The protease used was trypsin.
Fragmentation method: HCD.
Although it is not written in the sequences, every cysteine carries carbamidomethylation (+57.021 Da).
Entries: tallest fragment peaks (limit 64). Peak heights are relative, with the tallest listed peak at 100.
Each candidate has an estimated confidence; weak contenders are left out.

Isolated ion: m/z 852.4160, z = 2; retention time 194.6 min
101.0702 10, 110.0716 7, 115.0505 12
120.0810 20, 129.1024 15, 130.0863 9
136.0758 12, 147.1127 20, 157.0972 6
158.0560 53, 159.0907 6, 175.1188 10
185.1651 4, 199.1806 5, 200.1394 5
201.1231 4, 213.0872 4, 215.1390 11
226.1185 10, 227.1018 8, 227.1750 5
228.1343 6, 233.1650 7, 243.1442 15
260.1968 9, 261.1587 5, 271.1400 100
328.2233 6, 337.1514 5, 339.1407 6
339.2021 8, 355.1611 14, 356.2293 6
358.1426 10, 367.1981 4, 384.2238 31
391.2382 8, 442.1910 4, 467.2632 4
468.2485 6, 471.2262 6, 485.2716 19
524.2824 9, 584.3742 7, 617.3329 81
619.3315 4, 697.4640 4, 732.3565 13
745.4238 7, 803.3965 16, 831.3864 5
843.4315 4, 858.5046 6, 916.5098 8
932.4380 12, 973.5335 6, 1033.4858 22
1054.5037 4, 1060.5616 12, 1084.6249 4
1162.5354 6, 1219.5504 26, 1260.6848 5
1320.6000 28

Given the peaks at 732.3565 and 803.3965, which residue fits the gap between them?
The difference is 71.0400, which corresponds to alanine (A), residue mass 71.0371.

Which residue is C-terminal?
K, that is, lysine.

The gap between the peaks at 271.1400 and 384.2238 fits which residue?
The gap equals 113.0838 and corresponds to leucine or isoleucine (L/I), which has a residue mass of 113.0841.

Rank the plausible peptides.
1) [+43.0058]-NLLTGETEADPEMIK: high

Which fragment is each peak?
y1 147.1127, y2 260.1968, y3 391.2382, y5 617.3329, y6 732.3565, y7 803.3965, y8 932.4380, y9 1033.4858, y10 1162.5354, y11 1219.5504, y12 1320.6000, b1 158.0560, b2 271.1400, b3 384.2238, b4 485.2716, y1-H2O 129.1024, y1-NH3 130.0863, b3-NH3 367.1981, b4-H2O 467.2632, b4-NH3 468.2485, b5-H2O 524.2824, a2 243.1442, a3 356.2293, internal LL-CO 199.1806, internal DP 213.0872, internal LT 215.1390, internal PE 227.1018, internal LL 227.1750, internal LLT 328.2233, internal PEM 358.1426, internal PEMI 471.2262

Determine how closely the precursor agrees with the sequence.
Taking 852.4115 as the calculated m/z, the error equals +5.3 ppm.

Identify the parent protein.
Putative lipid scramblase CLPTM1 (CLPTM1, O96005), residues 210 to 224.

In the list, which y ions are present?
y1, y2, y3, y5, y6, y7, y8, y9, y10, y11 and y12.

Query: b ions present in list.
b1, b2, b3 and b4.